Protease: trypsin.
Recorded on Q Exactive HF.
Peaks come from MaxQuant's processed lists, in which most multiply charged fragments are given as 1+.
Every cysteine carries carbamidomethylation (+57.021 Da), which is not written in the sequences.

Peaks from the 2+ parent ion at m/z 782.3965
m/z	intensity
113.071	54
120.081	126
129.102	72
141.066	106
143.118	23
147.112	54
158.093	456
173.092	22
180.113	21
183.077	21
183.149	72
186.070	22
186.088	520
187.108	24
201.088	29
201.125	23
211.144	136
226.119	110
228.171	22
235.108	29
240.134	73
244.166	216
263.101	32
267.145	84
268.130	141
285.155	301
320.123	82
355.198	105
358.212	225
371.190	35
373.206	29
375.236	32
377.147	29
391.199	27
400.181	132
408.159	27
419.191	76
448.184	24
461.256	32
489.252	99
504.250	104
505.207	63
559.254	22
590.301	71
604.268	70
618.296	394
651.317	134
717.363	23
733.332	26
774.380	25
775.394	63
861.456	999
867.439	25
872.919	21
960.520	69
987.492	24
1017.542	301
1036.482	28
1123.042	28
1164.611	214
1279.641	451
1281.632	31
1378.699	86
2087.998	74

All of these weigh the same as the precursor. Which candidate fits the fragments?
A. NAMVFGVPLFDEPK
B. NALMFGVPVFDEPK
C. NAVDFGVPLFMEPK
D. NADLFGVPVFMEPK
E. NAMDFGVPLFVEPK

NAVDFGVPLFMEPK, choice C. Matched b and y ions: 5 for A, 5 for B, 15 for C, 9 for D and 5 for E.

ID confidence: 0.99
Peaks accounted for: 120.08 F immonium, 129.10 y1-18, 147.11 y1, 158.09 a2, 183.15 int. PL-28, 186.09 b2, 211.14 int. PL, 235.11 int. DF-28, 244.17 y2, 263.10 int. DF, 267.15 b3-18, 268.13 b3-17, 285.16 b3, 320.12 int. DFG, 355.20 y3-18, 358.21 int. PLF, 373.21 y3, 400.18 b4, 408.16 int. FME, 419.19 int. VDFG, 489.25 int. PLFM, 504.25 y4, 505.21 int. FMEP, 604.27 b6, 618.30 int. PLFME, 651.32 y5, 861.46 y7, 960.52 y8, 1017.54 y9, 1164.61 y10, 1279.64 y11, 1378.70 y12